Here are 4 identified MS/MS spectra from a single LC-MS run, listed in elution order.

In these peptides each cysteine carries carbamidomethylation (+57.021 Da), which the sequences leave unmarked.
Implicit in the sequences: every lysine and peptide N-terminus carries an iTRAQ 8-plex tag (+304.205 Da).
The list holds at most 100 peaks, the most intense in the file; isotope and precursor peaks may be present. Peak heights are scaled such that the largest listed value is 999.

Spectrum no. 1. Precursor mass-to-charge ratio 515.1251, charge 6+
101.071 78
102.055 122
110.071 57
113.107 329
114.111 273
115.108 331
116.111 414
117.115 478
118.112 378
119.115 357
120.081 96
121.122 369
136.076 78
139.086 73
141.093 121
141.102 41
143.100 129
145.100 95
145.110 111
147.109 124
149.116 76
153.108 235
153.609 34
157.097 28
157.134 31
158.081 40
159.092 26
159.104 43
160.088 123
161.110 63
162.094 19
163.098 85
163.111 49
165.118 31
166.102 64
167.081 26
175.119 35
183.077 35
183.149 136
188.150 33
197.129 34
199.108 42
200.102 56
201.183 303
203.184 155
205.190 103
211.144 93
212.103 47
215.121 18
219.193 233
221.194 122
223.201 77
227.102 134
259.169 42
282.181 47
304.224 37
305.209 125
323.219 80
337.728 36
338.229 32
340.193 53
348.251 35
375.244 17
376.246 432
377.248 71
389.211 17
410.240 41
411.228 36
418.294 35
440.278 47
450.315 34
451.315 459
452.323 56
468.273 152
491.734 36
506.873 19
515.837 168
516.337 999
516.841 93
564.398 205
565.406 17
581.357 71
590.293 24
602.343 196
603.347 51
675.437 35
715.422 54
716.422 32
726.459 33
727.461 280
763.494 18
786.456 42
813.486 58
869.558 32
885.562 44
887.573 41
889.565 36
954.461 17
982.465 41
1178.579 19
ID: APELAPNQELRDEITEPIAQIK with an M+2 precursor (confidence 85%)
Matched intensity: 44%
Fragment annotation: 101.071 [imm(Q)], 102.055 [imm(E)], 113.107 [reporter ion], 114.111 [reporter ion], 115.108 [reporter ion], 116.111 [reporter ion], 117.115 [reporter ion], 118.112 [reporter ion], 119.115 [reporter ion], 121.122 [reporter ion], 282.181 [int(LAP)], 305.209 [cleaved tag], 348.251 [a1], 376.246 [b1], 377.248 [b1 iso1], 410.240 [int(PIAQ)], 451.315 [y1], 564.398 [y2], 565.406 [y2 iso1], 602.343 [b3], 603.347 [b3 iso1], 675.437 [y3-NH3], 715.422 [b4], 716.422 [b4 iso1], 763.494 [y4], 786.456 [b5]

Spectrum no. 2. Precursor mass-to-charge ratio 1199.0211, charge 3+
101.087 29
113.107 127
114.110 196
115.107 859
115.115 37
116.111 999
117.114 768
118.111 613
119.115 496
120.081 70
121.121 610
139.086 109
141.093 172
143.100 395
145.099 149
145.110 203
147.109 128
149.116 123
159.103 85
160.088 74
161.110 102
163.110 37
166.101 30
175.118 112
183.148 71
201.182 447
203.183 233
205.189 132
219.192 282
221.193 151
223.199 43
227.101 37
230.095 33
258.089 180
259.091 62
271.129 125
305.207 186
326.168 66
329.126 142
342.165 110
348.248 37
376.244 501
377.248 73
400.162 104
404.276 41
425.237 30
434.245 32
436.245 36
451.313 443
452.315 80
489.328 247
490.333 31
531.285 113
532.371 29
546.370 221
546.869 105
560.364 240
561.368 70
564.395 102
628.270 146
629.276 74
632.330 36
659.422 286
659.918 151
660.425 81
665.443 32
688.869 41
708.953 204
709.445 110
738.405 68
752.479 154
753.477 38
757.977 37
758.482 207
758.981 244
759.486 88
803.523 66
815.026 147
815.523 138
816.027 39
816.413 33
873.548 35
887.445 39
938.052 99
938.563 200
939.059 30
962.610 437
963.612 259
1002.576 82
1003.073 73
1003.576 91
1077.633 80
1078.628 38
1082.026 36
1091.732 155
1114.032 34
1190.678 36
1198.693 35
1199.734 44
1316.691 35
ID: AIAVKPEVVLMDEPCAALDPISTLK with an M+2 precursor (confidence 99%)
Matched intensity: 69%
Fragment annotation: 113.107 [reporter ion], 114.110 [reporter ion], 115.107 [reporter ion], 115.115 [reporter ion], 116.111 [reporter ion], 117.114 [reporter ion], 118.111 [reporter ion], 119.115 [reporter ion], 121.121 [reporter ion], 305.207 [cleaved tag], 326.168 [int(PEV)], 329.126 [int(PCA)], 348.248 [a1], 376.244 [b1], 377.248 [b1 iso1], 400.162 [int(PCAA)], 425.237 [int(PEVV)], 451.313 [y1], 452.315 [y1 iso1], 489.328 [b2], 490.333 [b2 iso1], 532.371 [a3], 546.370 [b5++], 546.869 [b5++ iso1], 560.364 [b3], 561.368 [b3 iso1], 564.395 [y2], 628.270 [int(PCAALD)], 629.276 [int(PCAALD) iso1], 659.422 [b7++], 659.918 [b7++ iso1], 660.425 [b7++ iso2], 665.443 [y3], 708.953 [b8++], 738.405 [y11-NH3++], 752.479 [y4], 753.477 [y4 iso1], 758.482 [b9++], 758.981 [b9++ iso1], 759.486 [b9++ iso2], 815.026 [b10++], 815.523 [b10++ iso1], 816.027 [b10++ iso2], 938.052 [b12++], 962.610 [y6], 963.612 [y6 iso1], 1002.576 [b13++], 1003.073 [b13++ iso1], 1003.576 [b13++ iso2], 1077.633 [y7], 1078.628 [y7 iso1], 1091.732 [b5]

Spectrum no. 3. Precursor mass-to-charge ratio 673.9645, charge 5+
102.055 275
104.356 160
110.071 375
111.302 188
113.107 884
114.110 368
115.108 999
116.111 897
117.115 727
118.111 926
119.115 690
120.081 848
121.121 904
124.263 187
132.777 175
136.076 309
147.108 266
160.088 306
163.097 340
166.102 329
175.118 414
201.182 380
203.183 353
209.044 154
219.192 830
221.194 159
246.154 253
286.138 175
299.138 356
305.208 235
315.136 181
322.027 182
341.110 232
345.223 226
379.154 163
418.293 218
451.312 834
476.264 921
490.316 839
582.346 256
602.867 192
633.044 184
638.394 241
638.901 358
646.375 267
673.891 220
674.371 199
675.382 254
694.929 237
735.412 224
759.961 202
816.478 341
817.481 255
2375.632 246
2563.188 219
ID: IEKPQAIENLESIIEECDGIMVAR (confidence 90%)
Mass error: +0.9 ppm; Matched intensity: 54%
Fragment annotation: 102.055 [imm(E)], 113.107 [reporter ion], 114.110 [reporter ion], 115.108 [reporter ion], 116.111 [reporter ion], 117.115 [reporter ion], 118.111 [reporter ion], 119.115 [reporter ion], 121.121 [reporter ion], 175.118 [y1], 246.154 [y2], 286.138 [int(DGI)], 345.223 [y3], 418.293 [b1], 476.264 [y4], 490.316 [b3++], 602.867 [b5++], 638.394 [b6++], 638.901 [b6++ iso1], 646.375 [y6], 694.929 [b7++], 816.478 [b9++]

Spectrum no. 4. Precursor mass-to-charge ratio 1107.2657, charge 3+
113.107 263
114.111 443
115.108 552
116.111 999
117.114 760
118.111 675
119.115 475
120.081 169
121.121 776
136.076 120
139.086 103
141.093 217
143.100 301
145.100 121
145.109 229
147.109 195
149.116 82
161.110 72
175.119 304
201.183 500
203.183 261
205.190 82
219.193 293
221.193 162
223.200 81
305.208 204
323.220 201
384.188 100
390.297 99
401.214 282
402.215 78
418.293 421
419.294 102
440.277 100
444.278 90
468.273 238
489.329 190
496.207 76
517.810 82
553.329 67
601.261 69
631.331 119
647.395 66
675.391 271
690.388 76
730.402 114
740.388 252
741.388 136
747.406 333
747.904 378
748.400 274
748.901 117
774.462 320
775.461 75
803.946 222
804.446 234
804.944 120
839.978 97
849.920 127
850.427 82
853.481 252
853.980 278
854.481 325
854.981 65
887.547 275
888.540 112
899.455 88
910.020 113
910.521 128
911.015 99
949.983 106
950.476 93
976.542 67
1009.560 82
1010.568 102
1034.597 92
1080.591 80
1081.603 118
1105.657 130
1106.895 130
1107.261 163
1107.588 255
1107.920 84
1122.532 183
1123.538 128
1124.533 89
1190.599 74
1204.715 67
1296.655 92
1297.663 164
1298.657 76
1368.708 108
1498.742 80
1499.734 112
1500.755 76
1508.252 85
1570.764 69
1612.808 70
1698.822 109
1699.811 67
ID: YYVTKDDLVIMASEAGVLPIEPER with an M+3 precursor (confidence 99%)
Matched intensity: 55%
Fragment annotation: 113.107 [reporter ion], 114.111 [reporter ion], 115.108 [reporter ion], 116.111 [reporter ion], 117.114 [reporter ion], 118.111 [reporter ion], 119.115 [reporter ion], 121.121 [reporter ion], 136.076 [imm(Y)], 175.119 [y1], 305.208 [cleaved tag], 384.188 [y3-NH3], 401.214 [y3], 402.215 [y3 iso1], 440.277 [a1], 468.273 [b1], 631.331 [b2], 730.402 [b3], 740.388 [y6], 741.388 [y6 iso1], 747.406 [b7++], 747.904 [b7++ iso1], 748.400 [b7++ iso2], 748.901 [b7++ iso3], 803.946 [b8++], 804.446 [b8++ iso1], 804.944 [b8++ iso2], 853.481 [y7], 854.481 [y7 iso1], 910.020 [b10++], 910.521 [b10++ iso1], 911.015 [b10++ iso2], 1009.560 [y9], 1010.568 [y9 iso1], 1080.591 [y10], 1081.603 [y10 iso1], 1296.655 [y12], 1297.663 [y12 iso1], 1298.657 [y12 iso2], 1498.742 [y14], 1499.734 [y14 iso1]

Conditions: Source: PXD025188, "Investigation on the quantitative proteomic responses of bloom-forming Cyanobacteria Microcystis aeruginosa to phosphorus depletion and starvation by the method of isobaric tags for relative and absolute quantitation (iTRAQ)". Source organism: Microcystis aeruginosa. Recorded for this sample: strain: FACHB-905; material: cells; medium: BG-11 with varied phosphorus; time: 7 days; mixed conditions: phosphorus 5.4 mg/L (2 replicates), 0.054 mg/L (3 replicates), 0 mg/L (3 replicates); fraction: SCX fraction 9. Digestion: trypsin. Fragmentation was carried out by HCD, with Q Exactive HF as the instrument.